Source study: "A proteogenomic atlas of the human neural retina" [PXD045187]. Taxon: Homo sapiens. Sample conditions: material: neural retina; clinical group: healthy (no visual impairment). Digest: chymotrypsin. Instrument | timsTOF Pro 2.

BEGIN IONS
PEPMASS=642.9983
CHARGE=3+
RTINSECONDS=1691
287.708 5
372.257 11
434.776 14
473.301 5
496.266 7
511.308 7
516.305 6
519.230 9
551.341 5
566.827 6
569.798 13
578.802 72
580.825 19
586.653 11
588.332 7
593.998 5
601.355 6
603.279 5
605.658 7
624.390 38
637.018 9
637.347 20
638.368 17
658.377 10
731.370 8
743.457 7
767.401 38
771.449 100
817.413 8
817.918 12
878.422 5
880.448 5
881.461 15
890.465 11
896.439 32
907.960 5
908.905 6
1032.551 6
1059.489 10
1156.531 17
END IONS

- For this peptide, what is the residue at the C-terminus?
  It is phenylalanine (F).

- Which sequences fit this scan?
    LGPKDLFPYEESKEKF, 99%

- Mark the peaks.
  551.341 is y4, 638.368 is y5, 767.401 is y6, 896.439 is y7, 1059.489 is y8, 1156.531 is y9, 578.802 is y9^2+, 511.308 is b5, 624.390 is b6, 771.449 is b7, 516.305 is b9^2+, 580.825 is b10^2+, 817.413 is b14^2+, 881.461 is b15^2+, 878.422 is y7-H2O, 569.798 is y9-H2O^2+, 743.457 is a7, 637.018 is parent-H2O^3+, 637.347 is parent-NH3^3+, 817.918 is b14^2+ isotope